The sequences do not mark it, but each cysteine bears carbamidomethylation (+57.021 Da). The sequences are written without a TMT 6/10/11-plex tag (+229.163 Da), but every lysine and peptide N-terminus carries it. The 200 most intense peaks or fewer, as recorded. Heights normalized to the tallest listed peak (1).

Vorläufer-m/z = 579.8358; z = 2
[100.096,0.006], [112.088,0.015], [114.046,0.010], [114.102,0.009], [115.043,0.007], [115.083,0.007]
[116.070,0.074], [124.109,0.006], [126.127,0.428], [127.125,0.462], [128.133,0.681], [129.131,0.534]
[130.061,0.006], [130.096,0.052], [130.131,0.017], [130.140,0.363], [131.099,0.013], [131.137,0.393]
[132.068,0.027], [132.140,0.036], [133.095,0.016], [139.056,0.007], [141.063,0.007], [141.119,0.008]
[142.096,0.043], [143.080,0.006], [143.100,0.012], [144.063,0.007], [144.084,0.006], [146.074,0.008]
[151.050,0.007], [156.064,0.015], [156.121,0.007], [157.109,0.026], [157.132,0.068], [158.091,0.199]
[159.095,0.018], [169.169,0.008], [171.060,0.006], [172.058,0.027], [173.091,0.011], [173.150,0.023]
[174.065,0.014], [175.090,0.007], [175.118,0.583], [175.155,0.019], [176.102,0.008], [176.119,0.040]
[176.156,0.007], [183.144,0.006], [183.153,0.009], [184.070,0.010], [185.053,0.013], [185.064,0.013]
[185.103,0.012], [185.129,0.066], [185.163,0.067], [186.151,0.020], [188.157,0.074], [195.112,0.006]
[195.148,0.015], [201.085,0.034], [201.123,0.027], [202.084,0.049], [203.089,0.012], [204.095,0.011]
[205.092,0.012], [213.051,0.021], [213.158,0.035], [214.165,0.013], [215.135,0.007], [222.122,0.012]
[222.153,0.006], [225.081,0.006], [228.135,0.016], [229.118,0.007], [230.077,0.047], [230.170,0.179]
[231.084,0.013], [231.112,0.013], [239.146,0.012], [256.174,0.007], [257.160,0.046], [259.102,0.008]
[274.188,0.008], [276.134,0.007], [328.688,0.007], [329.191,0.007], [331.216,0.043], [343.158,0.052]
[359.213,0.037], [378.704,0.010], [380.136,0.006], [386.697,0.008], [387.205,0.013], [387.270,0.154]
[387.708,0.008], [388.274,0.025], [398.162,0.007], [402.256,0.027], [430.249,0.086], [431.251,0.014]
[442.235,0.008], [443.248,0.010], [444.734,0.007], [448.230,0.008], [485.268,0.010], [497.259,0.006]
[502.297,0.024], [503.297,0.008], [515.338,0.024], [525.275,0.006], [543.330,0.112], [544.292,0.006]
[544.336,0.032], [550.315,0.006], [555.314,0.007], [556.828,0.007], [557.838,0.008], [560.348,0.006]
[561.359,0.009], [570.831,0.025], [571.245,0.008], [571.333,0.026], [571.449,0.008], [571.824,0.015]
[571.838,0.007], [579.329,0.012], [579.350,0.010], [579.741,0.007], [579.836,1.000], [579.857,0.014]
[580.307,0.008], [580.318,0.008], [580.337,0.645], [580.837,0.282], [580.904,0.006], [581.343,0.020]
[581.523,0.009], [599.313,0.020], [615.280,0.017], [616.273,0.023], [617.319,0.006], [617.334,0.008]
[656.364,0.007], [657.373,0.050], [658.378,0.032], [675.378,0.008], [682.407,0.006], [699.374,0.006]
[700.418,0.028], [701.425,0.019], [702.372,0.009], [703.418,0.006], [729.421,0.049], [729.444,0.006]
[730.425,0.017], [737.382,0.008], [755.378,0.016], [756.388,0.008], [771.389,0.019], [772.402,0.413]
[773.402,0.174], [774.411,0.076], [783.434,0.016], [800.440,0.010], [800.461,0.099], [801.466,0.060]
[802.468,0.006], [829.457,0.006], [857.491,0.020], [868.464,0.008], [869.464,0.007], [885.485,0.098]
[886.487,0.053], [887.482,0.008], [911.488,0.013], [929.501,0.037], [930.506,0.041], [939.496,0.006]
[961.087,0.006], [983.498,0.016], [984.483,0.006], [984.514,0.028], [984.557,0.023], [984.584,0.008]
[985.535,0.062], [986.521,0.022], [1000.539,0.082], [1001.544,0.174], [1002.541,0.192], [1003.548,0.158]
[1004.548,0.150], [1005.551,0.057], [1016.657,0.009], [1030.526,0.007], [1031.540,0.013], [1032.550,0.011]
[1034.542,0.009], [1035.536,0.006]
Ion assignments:
y1: 175.118
y2: 274.188
y3: 387.270
y4: 502.297
y6: 729.421
y7: 800.461
b1: 359.213
b2: 430.249
b3: 543.330
b4: 657.373
b5: 772.402
b6: 885.485
b7: 984.557
y1-H2O: 157.109
y1-NH3: 158.091
y2-H2O: 256.174
y2-NH3: 257.160
y4-NH3: 485.268
y5-NH3: 599.313
y7-NH3: 783.434
b5-NH3: 755.378
b6-NH3: 868.464
a1: 331.216
a2: 402.256
a3: 515.338
a6: 857.491
precursor-H2O²⁺: 570.831
precursor-NH3²⁺: 571.333
precursor²⁺: 579.836
AI-CO internal: 157.132
AI internal: 185.129
LV-CO internal: 185.163
DL-CO internal: 201.123
LV internal: 213.158
IN internal: 228.135
DL internal: 229.118
ND internal: 230.077
IND internal: 343.158
tag ion: 230.170
reporter ion: 126.127
reporter ion: 127.125
reporter ion: 128.133
reporter ion: 129.131
reporter ion: 130.131
reporter ion: 130.140
reporter ion: 131.137
reporter ion 13C: 132.140
y1-NH3 13C: 159.095
y1 13C: 176.119
y3 13C: 388.274
b2 13C: 431.251
y4 13C: 503.297
b3 13C: 544.336
precursor-NH3²⁺ 13C: 571.838
b4 13C: 658.378
y6 13C: 730.425
b5-NH3 13C: 756.388
b5 13C: 773.402
b5 13C2: 774.411
y7 13C: 801.466
y7 13C2: 802.468
b6-NH3 13C: 869.464
b6 13C: 886.487
Possible sequences:
* EAINDLVR, 99%
Molecular formula: C47[13C]4H88N13[15N]O16
Error: -3.2 ppm
Cleavages seen: 7 of 7
Precursor neutral mass: 1157.657 Da
Stretches of unproven order: none

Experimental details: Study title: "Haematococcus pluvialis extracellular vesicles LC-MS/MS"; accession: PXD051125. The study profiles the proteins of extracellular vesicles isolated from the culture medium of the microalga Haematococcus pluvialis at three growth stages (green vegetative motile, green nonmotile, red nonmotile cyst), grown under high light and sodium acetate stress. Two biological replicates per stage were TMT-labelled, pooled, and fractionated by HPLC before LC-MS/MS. Sample conditions: organism: Haematococcus pluvialis; material: extracellular vesicles from culture medium; treatment: high light (350 µmol/m2/s) and sodium acetate (45 mM) stress; extract: exosome protein extraction kit, tryptic peptides; method: TMT labelling, HPLC fractionation, LC-MS/MS. Proteins were digested with trypsin.